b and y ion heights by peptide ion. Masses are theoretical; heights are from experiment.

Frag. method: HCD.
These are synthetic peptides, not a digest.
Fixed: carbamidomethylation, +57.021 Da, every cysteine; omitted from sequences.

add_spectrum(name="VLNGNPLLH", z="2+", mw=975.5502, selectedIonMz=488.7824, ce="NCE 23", msms=[(156.077,80,"y1"),(213.160,340,"b2"),(269.161,30,"y2"),(327.203,60,"b3"),(382.706,60,"y7++"),(384.224,10,"b4"),(439.248,140,"y8++"),(479.298,170,"y4"),(498.267,40,"b5"),(593.341,40,"y5"),(650.362,180,"y6"),(764.405,1000,"y7"),(877.489,100,"y8")])

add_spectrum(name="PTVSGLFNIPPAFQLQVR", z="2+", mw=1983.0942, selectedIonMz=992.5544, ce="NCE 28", msms=[(175.119,20,"y1"),(199.108,10,"b2"),(298.176,20,"b3"),(385.208,20,"b4"),(402.246,10,"y3"),(442.230,20,"b5"),(515.330,10,"y4"),(528.303,30,"y9++"),(555.314,50,"b6"),(643.389,20,"y5"),(702.382,40,"b7"),(790.457,20,"y6"),(816.425,90,"b8"),(929.509,290,"b9"),(958.547,50,"y8"),(1055.600,1000,"y9"),(1168.684,70,"y10"),(1282.727,90,"y11"),(1429.795,70,"y12")])

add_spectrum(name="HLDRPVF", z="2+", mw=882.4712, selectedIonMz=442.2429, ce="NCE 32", msms=[(166.086,80,"y1"),(251.150,220,"b2"),(261.643,30,"b4++"),(265.155,10,"y2"),(310.169,60,"b5++"),(359.703,70,"b6++"),(362.207,90,"y3"),(366.177,30,"b3"),(518.309,210,"y4"),(522.278,30,"b4"),(633.336,640,"y5"),(718.399,20,"b6"),(746.420,1000,"y6")])

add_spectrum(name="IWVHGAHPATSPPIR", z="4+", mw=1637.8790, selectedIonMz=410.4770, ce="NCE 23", msms=[(175.119,50,"y1"),(193.132,20,"y3++"),(241.658,450,"y4++"),(268.653,10,"b4++"),(285.174,30,"y5++"),(288.203,110,"y2"),(300.171,110,"b2"),(323.840,60,"b9+++"),(357.523,50,"b10+++"),(385.256,1000,"y3"),(386.533,20,"b11+++"),(399.239,10,"b3"),(401.211,160,"b7++"),(414.223,100,"y12+++"),(419.743,120,"y8++"),(447.246,140,"y13+++"),(449.738,20,"b8++"),(482.309,350,"y4"),(485.256,150,"b9++"),(509.272,430,"y14+++"),(535.780,150,"b10++"),(552.301,70,"y11++"),(569.341,90,"y5"),(579.296,470,"b11++"),(620.831,100,"y12++"),(664.357,20,"b6"),(670.388,180,"y6"),(801.415,70,"b7"),(838.478,20,"y8")])

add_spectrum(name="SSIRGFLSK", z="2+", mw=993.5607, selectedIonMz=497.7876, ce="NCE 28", msms=[(147.113,560,"y1"),(175.071,70,"b2"),(234.145,790,"y2"),(324.677,40,"b6++"),(347.229,90,"y3"),(381.219,30,"b7++"),(410.756,70,"y7++"),(424.735,60,"b8++"),(444.257,100,"b4"),(454.272,80,"y8++"),(501.278,20,"b5"),(551.319,70,"y5"),(648.346,380,"b6"),(707.420,50,"y6"),(761.430,1000,"b7"),(848.462,680,"b8"),(907.536,20,"y8")])

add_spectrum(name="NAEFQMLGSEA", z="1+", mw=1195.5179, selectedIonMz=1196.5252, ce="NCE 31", msms=[(186.087,780,"b2"),(315.130,1000,"b3"),(462.198,470,"b4"),(476.235,180,"y5"),(590.257,440,"b5"),(607.276,230,"y6"),(721.297,630,"b6"),(834.381,220,"b7")])

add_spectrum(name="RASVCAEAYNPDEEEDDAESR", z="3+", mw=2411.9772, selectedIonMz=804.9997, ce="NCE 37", msms=[(158.092,50,"b3++"),(175.119,160,"y1"),(228.146,10,"b2"),(262.151,510,"y2"),(287.642,60,"b5++"),(315.178,30,"b3"),(323.160,70,"b6++"),(387.682,100,"b7++"),(391.194,110,"y3"),(414.246,140,"b4"),(423.200,40,"b8++"),(462.231,660,"y4"),(574.277,260,"b5"),(577.258,460,"y5"),(645.314,330,"b6"),(646.250,130,"y11++"),(692.285,360,"y6"),(774.356,1000,"b7"),(821.327,400,"y7"),(845.393,930,"b8"),(950.370,340,"y8"),(1008.457,350,"b9"),(1079.412,410,"y9"),(1122.500,530,"b10"),(1194.439,290,"y10"),(1291.492,590,"y11"),(1334.579,30,"b12"),(1405.535,60,"y12"),(1568.598,10,"y13")])

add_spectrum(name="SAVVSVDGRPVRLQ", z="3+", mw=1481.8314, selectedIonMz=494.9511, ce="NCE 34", msms=[(147.076,20,"y1"),(159.076,370,"b2"),(258.145,170,"b3"),(413.256,690,"y7++"),(470.770,60,"y8++"),(520.304,70,"y9++"),(563.820,860,"y10++"),(612.383,110,"y5"),(613.354,1000,"y11++"),(662.888,460,"y12++"),(698.407,30,"y13++")])

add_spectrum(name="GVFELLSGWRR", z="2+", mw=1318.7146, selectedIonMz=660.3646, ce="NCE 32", msms=[(157.097,180,"b2"),(175.119,1000,"y1"),(304.166,280,"b3"),(433.208,420,"b4"),(444.264,650,"y7++"),(574.321,130,"y4"),(582.320,570,"y9++"),(631.854,540,"y10++"),(661.353,280,"y5"),(774.437,200,"y6"),(1145.610,410,"b10"),(1163.632,430,"y9")])

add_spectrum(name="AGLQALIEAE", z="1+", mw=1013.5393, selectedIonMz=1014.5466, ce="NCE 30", msms=[(148.060,150,"y1"),(242.150,380,"b3"),(370.208,400,"b4"),(441.246,1000,"b5"),(554.330,940,"b6"),(667.414,180,"b7"),(796.456,100,"b8"),(867.493,80,"b9")])

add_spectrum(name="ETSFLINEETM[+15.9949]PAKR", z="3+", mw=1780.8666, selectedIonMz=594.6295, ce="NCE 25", msms=[(175.119,30,"y1"),(231.098,60,"b2"),(318.130,10,"b3"),(360.197,20,"y6++"),(424.718,30,"y7++"),(471.304,60,"y4"),(489.240,80,"y8++"),(546.261,610,"y9++"),(602.803,1000,"y10++"),(618.339,10,"y5"),(659.345,650,"y11++"),(719.387,30,"y6"),(732.879,150,"y12++"),(776.395,300,"y13++"),(826.919,20,"y14++"),(848.429,30,"y7"),(977.472,20,"y8"),(1091.515,30,"y9")])

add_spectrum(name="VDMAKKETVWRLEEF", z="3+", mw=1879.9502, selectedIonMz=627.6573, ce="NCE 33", msms=[(166.086,1000,"y1"),(215.103,400,"b2"),(295.129,40,"y2"),(346.143,140,"b3"),(401.710,40,"b7++"),(668.848,160,"y10++"),(672.858,90,"b11++"),(673.370,120,"b6"),(693.357,220,"y5"),(729.400,40,"b12++"),(732.896,130,"y11++"),(768.414,210,"y12++"),(793.922,240,"b13++"),(833.935,410,"y13++"),(858.443,280,"b14++"),(879.436,660,"y6"),(891.448,670,"y14++"),(903.460,90,"b8"),(978.504,200,"y7"),(1079.552,240,"y8"),(1208.595,240,"y9"),(1336.690,190,"y10")])

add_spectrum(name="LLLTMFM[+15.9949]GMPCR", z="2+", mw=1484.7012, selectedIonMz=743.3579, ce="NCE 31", msms=[(175.119,160,"y1"),(227.175,1000,"b2"),(335.150,40,"y2"),(340.259,120,"b3"),(432.202,880,"y3"),(441.307,120,"b4"),(457.688,130,"y7++"),(523.208,90,"y8++"),(563.243,100,"y4"),(572.348,90,"b5"),(620.264,550,"y5"),(630.274,40,"y10++"),(767.300,350,"y6"),(914.368,680,"y7"),(1045.409,480,"y8"),(1146.456,620,"y9"),(1259.540,300,"y10")])

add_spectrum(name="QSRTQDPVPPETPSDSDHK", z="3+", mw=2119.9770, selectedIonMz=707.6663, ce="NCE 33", msms=[(147.113,30,"y1"),(284.172,190,"y2"),(358.670,60,"b6++"),(393.175,20,"y7++"),(407.196,110,"b7++"),(486.231,50,"y4"),(556.746,90,"y10++"),(601.305,30,"b5"),(605.273,1000,"y11++"),(716.332,520,"b6"),(785.342,160,"y7"),(813.385,80,"b7"),(886.390,30,"y8"),(912.453,770,"b8"),(1015.433,40,"y9"),(1112.485,130,"y10"),(1209.538,210,"y11")])